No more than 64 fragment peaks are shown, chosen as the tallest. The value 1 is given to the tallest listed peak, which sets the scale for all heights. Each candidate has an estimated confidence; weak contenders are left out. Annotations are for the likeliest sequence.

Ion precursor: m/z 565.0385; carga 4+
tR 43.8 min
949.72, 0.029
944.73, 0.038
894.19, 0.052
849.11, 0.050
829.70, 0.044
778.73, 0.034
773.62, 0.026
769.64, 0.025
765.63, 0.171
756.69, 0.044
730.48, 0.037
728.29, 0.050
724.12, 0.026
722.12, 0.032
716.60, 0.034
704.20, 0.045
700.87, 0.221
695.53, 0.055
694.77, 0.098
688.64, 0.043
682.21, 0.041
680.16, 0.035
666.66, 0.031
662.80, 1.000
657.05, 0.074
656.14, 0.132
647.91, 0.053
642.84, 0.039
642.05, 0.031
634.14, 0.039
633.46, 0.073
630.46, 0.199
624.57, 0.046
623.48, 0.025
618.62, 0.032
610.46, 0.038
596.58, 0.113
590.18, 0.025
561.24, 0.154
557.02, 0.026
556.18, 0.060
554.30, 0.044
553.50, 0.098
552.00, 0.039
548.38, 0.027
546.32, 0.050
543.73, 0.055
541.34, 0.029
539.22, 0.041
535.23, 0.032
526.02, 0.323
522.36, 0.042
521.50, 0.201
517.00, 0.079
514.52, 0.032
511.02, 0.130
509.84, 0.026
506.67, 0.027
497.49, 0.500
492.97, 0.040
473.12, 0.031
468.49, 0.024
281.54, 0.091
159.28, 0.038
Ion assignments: 281.54 (y4++), 511.02 (y12+++), 553.50 (y13+++), 561.24 (y4), 596.58 (y14+++), 630.46 (y15+++), 662.80 (y16+++), 728.29 (b7), 765.63 (y12++), 849.11 (b15++), 894.19 (y14++), 944.73 (y15++)
Matches:
1) SANPTEKPTWAREVEERTR	firm, 99%
Modified residues: none
Formula: C95H153N31O33
Mass error: +0.1 ppm
Explained intensity: 40%
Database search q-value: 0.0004
Protein match: non-specific serine/threonine protein kinase (MINK1, A0ABM5EJS6)
Species: Pogona vitticeps
Precursor neutral mass: 2256.125 Da

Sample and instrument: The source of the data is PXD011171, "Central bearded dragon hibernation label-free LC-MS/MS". Derived from Pogona vitticeps. Protease for the digest: trypsin. Instrument: Orbitrap Fusion Lumos. The fragment scans are low resolution (about ±0.5 m/z).